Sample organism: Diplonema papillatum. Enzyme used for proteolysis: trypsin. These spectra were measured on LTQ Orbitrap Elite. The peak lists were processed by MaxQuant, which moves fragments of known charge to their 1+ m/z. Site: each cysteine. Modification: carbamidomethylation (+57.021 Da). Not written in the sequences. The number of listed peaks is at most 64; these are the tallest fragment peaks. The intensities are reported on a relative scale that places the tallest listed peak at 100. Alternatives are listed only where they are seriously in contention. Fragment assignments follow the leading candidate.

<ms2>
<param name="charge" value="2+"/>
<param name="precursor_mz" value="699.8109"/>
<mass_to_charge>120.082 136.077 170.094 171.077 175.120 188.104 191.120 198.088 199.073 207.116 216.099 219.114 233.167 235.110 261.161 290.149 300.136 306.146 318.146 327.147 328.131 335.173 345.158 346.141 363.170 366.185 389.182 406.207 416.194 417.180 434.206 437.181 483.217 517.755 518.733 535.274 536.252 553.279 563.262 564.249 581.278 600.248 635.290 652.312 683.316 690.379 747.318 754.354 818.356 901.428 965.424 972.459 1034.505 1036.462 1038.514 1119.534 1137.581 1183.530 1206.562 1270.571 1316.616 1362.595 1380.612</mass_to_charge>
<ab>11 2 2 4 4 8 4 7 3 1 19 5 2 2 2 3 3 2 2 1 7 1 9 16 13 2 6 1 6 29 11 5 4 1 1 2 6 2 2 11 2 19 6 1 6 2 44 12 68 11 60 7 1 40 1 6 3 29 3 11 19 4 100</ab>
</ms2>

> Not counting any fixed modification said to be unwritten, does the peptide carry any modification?
Yes. The peptide carries the following: oxidation on M9.

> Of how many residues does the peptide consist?
It contains 11 residues.

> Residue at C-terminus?
Residue: arginine (R).

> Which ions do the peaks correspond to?
175.120 -> y1, 290.149 -> y2, 437.181 -> y3, 600.248 -> y4, 747.318 -> y5, 818.356 -> y6, 965.424 -> y7, 483.217 -> y7^2, 1036.462 -> y8, 518.733 -> y8^2, 1183.530 -> y9, 1270.571 -> y10, 216.099 -> b2, 363.170 -> b3, 434.206 -> b4, 581.278 -> b5, 652.312 -> b6, 536.252 -> y4-CH4SO, 683.316 -> y5-CH4SO, 754.354 -> y6-CH4SO, 901.428 -> y7-CH4SO, 972.459 -> y8-CH4SO, 1119.534 -> y9-CH4SO, 1206.562 -> y10-CH4SO, 198.088 -> b2-H2O, 199.073 -> b2-NH3, 345.158 -> b3-H2O, 346.141 -> b3-NH3, 416.194 -> b4-H2O, 417.180 -> b4-NH3, 563.262 -> b5-H2O, 564.249 -> b5-NH3, 635.290 -> b6-NH3, 188.104 -> a2, 335.173 -> a3, 553.279 -> a5, 191.120 -> internal FA-CO, 207.116 -> internal SF-CO, 219.114 -> internal FA, 235.110 -> internal SF, 306.146 -> internal SFA, 366.185 -> internal FAF, 120.082 -> immonium F, 136.077 -> immonium Y

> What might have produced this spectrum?
#1 QSFAFAFYM[Oxidation]DR (near certain)

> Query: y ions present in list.
y1, y2, y3, y4, y5, y6, y7, y8, y9 and y10.

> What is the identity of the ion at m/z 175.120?
m/z 175.120 is y1: the last residue (R), charge 1+.